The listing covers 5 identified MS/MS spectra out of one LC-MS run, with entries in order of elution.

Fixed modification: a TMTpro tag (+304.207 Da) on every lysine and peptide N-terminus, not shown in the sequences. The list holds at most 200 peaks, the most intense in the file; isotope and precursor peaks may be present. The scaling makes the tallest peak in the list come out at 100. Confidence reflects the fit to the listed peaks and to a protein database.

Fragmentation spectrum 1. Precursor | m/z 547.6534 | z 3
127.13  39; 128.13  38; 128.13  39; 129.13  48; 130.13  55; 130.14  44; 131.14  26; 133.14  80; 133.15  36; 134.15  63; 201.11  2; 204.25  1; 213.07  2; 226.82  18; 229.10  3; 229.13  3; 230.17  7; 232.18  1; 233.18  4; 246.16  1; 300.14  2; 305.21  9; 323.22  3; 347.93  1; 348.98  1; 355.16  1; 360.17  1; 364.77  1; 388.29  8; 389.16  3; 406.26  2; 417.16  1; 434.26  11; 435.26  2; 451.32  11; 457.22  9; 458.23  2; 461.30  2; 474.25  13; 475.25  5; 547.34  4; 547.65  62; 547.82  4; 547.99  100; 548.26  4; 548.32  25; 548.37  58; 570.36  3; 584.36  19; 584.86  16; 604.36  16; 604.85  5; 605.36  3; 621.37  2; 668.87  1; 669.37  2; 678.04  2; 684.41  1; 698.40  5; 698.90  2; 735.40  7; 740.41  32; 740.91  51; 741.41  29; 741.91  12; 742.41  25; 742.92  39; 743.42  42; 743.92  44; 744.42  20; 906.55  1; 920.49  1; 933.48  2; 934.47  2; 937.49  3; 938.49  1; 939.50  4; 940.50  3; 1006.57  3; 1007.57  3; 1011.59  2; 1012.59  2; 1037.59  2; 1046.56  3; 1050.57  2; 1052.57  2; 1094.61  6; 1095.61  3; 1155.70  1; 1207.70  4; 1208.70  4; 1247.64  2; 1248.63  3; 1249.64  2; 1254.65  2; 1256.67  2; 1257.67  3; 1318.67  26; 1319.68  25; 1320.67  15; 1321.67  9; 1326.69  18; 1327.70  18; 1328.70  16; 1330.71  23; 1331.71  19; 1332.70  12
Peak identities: 246.16 [y2 +AR] | 474.25 [y4 +PM] | 906.55 [y5 +K] | 1037.59 [y6 +M] | 1094.61 [y7 +G] | 1207.70 [y8 +L] | 434.26 [b1 +E] | 604.36 [b3 +LG] | 735.40 [b4 +M] | 584.36 [b5 2+ +K] | 698.40 [b7 2+ +PM] | 229.13 [y2-NH3] | 360.17 [y3-NH3] | 457.22 [y4-NH3] | 406.26 [a1] | 547.65 [prec 3+] | 305.21 [tag ion] | 127.13 [reporter] | 128.13 [reporter] | 128.13 [reporter] | 129.13 [reporter] | 130.13 [reporter] | 130.14 [reporter] | 131.14 [reporter] | 133.14 [reporter] | 133.15 [reporter] | 134.15 [reporter] | 435.26 [b1 isotope] | 458.23 [y4-NH3 isotope] | 475.25 [y4 isotope] | 547.99 [prec 3+ isotope] | 548.32 [prec 3+ 2nd isotope] | 584.86 [b5 2+ isotope] | 605.36 [b3 isotope] | 1095.61 [y7 isotope] | 1208.70 [y8 isotope]
Top hit: ELGMKPMAR [0.99]
Protein match: AtoB protein (atoB, Q6MQQ6)

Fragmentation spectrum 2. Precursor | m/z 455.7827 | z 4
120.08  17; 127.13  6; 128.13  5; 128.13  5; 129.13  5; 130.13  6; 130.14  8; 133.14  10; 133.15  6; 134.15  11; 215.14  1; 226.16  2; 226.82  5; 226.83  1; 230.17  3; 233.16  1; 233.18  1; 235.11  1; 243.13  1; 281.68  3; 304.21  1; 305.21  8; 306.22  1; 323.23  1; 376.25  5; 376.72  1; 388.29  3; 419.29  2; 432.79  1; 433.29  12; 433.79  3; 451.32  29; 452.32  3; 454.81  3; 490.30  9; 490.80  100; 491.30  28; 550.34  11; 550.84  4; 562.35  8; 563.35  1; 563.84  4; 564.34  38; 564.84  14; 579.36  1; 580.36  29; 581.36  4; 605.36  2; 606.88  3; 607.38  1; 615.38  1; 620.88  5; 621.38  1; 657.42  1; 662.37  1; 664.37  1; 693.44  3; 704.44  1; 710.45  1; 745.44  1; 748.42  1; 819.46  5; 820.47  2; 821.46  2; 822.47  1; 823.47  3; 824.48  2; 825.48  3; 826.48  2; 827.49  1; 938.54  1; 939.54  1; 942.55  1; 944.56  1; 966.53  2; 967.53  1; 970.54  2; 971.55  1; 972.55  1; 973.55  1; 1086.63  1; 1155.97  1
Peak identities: 451.32 [y1 +K] | 226.16 [y1 2+] | 580.36 [y2 +E] | 693.44 [y3 +L] | 376.25 [b1 +A] | 433.29 [b3 2+ +GK] | 490.80 [b4 2+ +D] | 564.34 [b5 2+ +F] | 620.88 [b6 2+ +L] | 562.35 [y2-H2O] | 281.68 [y2-H2O 2+] | 215.14 [int. LE-CO] | 243.13 [int. LE] | 605.36 [int. GKD] | 120.08 [imm(F)] | 305.21 [tag ion] | 127.13 [reporter] | 128.13 [reporter] | 128.13 [reporter] | 129.13 [reporter] | 130.13 [reporter] | 130.14 [reporter] | 133.14 [reporter] | 133.15 [reporter] | 134.15 [reporter] | 306.22 [tag ion isotope] | 433.79 [b3 2+ isotope] | 452.32 [y1 isotope] | 491.30 [b4 2+ isotope] | 563.35 [y2-H2O isotope] | 564.84 [b5 2+ isotope] | 581.36 [y2 isotope] | 621.38 [b6 2+ isotope]
Top hit: AGKDFLEK [0.99]
Protein match: Peptidyl-prolyl cis-trans isomerase (fkpA, Q6MK44)

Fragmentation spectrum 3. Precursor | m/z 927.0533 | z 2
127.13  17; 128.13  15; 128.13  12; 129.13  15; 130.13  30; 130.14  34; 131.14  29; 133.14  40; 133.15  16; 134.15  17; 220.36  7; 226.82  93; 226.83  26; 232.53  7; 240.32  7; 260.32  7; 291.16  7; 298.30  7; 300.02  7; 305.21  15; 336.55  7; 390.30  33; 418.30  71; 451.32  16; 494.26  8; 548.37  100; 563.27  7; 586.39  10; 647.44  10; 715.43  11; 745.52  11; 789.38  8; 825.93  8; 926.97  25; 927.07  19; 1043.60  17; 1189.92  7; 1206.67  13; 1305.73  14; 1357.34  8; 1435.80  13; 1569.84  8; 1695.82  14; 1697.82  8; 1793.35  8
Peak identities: 451.32 [y1 +K] | 548.37 [y2 +P] | 647.44 [y3 +V] | 1435.80 [y10] | 418.30 [b1 +L] | 586.39 [b3 +PA] | 715.43 [b4 +E] | 1043.60 [b7 +TIN] | 1206.67 [b8 +Y] | 1305.73 [b9 +V] | 390.30 [a1] | 305.21 [tag ion] | 127.13 [reporter] | 128.13 [reporter] | 128.13 [reporter] | 129.13 [reporter] | 130.13 [reporter] | 130.14 [reporter] | 131.14 [reporter] | 133.14 [reporter] | 133.15 [reporter] | 134.15 [reporter]
Top hit: LPAETINYVPK [0.99]
Protein match: Membrane-bound lytic murein transglycosylase D (mltD, Q6MNV5)

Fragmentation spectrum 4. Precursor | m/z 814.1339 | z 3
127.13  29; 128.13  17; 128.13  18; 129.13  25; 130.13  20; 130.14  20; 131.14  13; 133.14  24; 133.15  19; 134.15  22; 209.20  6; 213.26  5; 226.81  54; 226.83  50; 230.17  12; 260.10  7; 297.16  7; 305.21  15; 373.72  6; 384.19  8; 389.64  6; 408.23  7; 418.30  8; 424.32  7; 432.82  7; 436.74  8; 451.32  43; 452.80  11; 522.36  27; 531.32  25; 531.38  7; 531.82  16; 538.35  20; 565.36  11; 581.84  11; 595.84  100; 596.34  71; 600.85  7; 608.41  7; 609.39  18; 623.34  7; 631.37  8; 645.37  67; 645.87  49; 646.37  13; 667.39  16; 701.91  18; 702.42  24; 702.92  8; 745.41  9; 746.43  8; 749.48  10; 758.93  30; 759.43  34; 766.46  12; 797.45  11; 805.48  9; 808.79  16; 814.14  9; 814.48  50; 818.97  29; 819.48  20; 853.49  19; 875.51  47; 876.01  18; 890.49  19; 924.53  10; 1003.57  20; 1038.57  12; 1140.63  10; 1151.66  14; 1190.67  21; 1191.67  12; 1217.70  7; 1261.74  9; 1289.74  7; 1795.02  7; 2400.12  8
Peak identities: 667.39 [y3 +KDT] | 766.46 [y4 +V] | 853.49 [y5 +S] | 924.53 [y6 +A] | 1038.57 [y7 +N] | 1151.66 [y8 +L] | 531.32 [b7 2+] | 1190.67 [b8 +E] | 595.84 [b8 2+] | 1289.74 [b9 +V] | 645.37 [b9 2+] | 701.91 [b10 2+ +L] | 758.93 [b11 2+ +N] | 1261.74 [a9] | 814.14 [prec 3+] | 305.21 [tag ion] | 127.13 [reporter] | 128.13 [reporter] | 128.13 [reporter] | 129.13 [reporter] | 130.13 [reporter] | 130.14 [reporter] | 131.14 [reporter] | 133.14 [reporter] | 133.15 [reporter] | 134.15 [reporter] | 531.82 [b7 2+ isotope] | 596.34 [b8 2+ isotope] | 645.87 [b9 2+ isotope] | 646.37 [b9 2+ 2nd isotope] | 702.42 [b10 2+ isotope] | 702.92 [b10 2+ 2nd isotope] | 759.43 [b11 2+ isotope] | 1191.67 [b8 isotope]
Top hit: RGVTTIEEVLNASVKDT [0.99]
Protein match: Type IV pilus biogenesis protein PilB (pilB, Q6MMW4)

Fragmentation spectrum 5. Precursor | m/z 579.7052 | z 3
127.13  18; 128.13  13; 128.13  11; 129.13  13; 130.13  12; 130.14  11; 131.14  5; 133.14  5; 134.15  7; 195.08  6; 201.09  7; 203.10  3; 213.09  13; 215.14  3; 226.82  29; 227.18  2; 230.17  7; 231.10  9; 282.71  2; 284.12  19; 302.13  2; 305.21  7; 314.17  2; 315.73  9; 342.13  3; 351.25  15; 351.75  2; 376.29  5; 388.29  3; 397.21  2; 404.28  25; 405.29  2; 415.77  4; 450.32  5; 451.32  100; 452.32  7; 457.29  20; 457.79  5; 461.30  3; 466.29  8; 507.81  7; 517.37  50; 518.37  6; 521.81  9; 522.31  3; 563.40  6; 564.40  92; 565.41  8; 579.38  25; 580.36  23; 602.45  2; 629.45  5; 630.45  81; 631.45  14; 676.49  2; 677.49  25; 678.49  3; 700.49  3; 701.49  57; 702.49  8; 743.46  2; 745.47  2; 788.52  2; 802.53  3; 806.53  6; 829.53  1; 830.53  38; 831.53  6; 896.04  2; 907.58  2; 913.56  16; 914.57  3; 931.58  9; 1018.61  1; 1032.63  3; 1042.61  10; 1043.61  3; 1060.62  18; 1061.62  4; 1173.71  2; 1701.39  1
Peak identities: 451.32 [y1 +K] | 564.40 [y2 +L] | 282.71 [y2 2+] | 677.49 [y3 +I] | 806.53 [y4 +E] | 907.58 [y5 +T] | 404.28 [b1 +V] | 517.37 [b2 +I] | 630.45 [b3 +L] | 701.49 [b4 +A] | 830.53 [b5 +E] | 931.58 [b6 +T] | 1060.62 [b7 +E] | 1173.71 [b8 +I] | 788.52 [y4-H2O] | 1018.61 [y6-H2O] | 913.56 [b6-H2O] | 1042.61 [b7-H2O] | 376.29 [a1] | 602.45 [a3] | 802.53 [a5] | 1032.63 [a7] | 201.09 [int. AE] | 203.10 [int. ET-CO] | 213.09 [int. ET-H2O] | 227.18 [int. IL] | 231.10 [int. ET] | 284.12 [int. AET-H2O] | 302.13 [int. AET] | 314.17 [int. LAE] | 305.21 [tag ion] | 127.13 [reporter] | 128.13 [reporter] | 128.13 [reporter] | 129.13 [reporter] | 130.13 [reporter] | 130.14 [reporter] | 131.14 [reporter] | 133.14 [reporter] | 134.15 [reporter] | 405.29 [b1 isotope] | 452.32 [y1 isotope] | 518.37 [b2 isotope] | 565.41 [y2 isotope] | 631.45 [b3 isotope] | 678.49 [y3 isotope] | 702.49 [b4 isotope] | 831.53 [b5 isotope] | 914.57 [b6-H2O isotope] | 1043.61 [b7-H2O isotope] | 1061.62 [b7 isotope]
Top hit: VILAETEILK [0.99]
Protein match: Uncharacterized protein (Bd3345, Q6MI31)

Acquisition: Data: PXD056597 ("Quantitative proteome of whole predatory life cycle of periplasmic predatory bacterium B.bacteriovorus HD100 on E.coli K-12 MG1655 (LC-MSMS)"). The biological source of the sample is Bdellovibrio bacteriovorus HD100. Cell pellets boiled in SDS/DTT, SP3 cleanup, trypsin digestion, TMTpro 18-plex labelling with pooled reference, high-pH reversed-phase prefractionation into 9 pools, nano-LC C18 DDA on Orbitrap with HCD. The sample: strain: HD100 and K-12 MG1655; material: cell pellet; genotype: wild type; medium: Ca/HEPES buffer. Protease used: trypsin. Measurements were performed with Orbitrap Fusion Lumos as the instrument.